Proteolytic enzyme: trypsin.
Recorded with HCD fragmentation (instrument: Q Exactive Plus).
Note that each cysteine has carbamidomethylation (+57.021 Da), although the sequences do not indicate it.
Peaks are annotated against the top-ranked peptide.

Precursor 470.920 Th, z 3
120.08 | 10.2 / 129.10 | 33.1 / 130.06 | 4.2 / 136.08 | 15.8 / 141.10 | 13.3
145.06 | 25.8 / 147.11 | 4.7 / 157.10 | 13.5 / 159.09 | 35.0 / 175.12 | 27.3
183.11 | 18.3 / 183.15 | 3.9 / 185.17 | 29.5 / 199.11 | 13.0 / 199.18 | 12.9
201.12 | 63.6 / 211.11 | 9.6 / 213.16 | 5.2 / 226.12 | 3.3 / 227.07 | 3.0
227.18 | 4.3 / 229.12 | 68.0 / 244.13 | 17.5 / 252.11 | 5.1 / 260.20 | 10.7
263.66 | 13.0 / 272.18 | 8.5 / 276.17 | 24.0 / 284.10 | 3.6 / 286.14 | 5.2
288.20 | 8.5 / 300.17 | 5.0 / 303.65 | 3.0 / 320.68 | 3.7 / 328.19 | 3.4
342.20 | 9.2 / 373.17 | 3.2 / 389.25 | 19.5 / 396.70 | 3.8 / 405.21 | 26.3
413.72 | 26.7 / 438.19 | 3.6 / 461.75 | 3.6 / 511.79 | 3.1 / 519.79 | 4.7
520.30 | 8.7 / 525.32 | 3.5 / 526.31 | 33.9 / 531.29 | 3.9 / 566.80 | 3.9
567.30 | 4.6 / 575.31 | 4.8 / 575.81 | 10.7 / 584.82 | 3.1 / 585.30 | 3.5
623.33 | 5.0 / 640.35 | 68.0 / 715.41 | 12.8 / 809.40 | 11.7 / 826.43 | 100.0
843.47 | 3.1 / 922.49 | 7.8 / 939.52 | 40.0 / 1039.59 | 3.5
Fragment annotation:
mz,ion
129.10,internal GV-CO
145.06,b2
157.10,internal GV
159.09,immonium W
175.12,y1
185.17,internal VI-CO
201.12,internal VE-CO
211.11,internal VE-H2O
213.16,internal VI
226.12,b3-H2O
229.12,internal VE
244.13,b3
252.11,internal NH
263.66,y4++
272.18,internal IW-CO
276.17,y2
286.14,internal GVE
300.17,internal IW
320.68,y5++
328.19,internal VEV
342.20,internal EVI
373.17,b4
389.25,y3
405.21,y6-NH3++
413.72,y6++
438.19,internal WNH
461.75,y7-NH3++
519.79,y8++
526.31,y4
575.31,y9-H2O++
623.33,y5-NH3
640.35,y5
809.40,y6-NH3
826.43,y6
922.49,y7-NH3
939.52,y7
Interpretation: SGVEVIWNHITR
Confidence: almost certain
Modified residues: none | Theoretical neutral mass: 1409.7415 Da | Share of listed intensity explained: 80% | Backbone bonds with an ion: 10 of 11 | Measured neutral mass: 1409.738 Da